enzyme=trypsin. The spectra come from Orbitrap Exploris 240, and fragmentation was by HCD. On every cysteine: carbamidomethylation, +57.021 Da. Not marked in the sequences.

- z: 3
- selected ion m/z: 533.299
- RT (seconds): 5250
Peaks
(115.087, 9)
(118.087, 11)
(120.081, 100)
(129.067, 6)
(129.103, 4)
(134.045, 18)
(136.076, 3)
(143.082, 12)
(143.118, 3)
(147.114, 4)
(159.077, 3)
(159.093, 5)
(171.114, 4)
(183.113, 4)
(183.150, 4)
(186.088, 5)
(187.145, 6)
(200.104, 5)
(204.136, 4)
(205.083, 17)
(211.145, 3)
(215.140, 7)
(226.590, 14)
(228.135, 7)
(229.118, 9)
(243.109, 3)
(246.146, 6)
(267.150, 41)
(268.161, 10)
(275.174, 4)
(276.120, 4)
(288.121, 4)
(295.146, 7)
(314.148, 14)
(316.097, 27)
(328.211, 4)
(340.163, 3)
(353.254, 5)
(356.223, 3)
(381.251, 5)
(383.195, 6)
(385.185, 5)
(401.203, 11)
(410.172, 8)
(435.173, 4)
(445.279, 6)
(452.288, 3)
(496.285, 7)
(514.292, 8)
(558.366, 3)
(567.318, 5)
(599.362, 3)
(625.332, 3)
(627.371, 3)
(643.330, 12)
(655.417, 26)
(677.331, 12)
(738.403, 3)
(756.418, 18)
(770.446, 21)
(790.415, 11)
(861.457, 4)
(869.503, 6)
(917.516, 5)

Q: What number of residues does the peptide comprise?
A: A total of 16 residues.

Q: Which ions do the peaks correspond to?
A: 118.087 [y1], 187.145 [a2], 215.140 [b2], 228.135 [y2-H2O], 229.118 [y2-NH3], 246.146 [y2], 383.195 [b4-H2O], 401.203 [b4], 514.292 [b5], 627.371 [b6], 738.403 [b7-H2O], 756.418 [b7], 869.503 [b8]

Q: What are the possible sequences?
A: ITGEILEIVAGANAQV
Reliability: almost certain, 99%

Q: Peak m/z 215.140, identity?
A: m/z 215.140 is identified as b2, representing the first 2 residues (IT), charge 1+.